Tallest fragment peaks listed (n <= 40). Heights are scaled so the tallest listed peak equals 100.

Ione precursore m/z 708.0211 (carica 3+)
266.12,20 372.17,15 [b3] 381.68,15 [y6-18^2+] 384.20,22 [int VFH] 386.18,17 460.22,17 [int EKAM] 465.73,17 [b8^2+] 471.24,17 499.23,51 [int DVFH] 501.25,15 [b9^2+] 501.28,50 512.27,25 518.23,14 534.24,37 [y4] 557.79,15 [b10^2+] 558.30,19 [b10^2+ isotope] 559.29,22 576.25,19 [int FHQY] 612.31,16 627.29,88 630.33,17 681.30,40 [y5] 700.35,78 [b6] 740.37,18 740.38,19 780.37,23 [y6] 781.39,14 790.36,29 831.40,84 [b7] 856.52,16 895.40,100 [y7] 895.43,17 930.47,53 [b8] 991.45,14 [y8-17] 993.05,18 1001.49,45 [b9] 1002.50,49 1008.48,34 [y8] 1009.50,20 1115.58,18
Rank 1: (ac)-SELEKAMVALIDVFHQYS (confident)
PTMs: acetylation on the N-terminus; Chemical formula: C96H148N22O30S; Theoretical neutral mass: 2121.0452 Da; Intensity explained: 59%; Backbone bonds with an ion: 10 of 17; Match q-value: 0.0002; From protein: Protein S100-B (S100b, P50114); Protein positions: 2-19; Taxon: Mus musculus; Measured neutral mass: 2121.041 Da; Order taken from the database: S1-L3, E4-A6, H15-S18

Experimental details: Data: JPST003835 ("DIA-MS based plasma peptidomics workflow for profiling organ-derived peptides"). The sample under study is from Mus musculus. Recorded for this sample: material: cerebellum; extract: endogenous peptide extract. Enzyme field: none; sample not digested. MS instrument: timsTOF HT.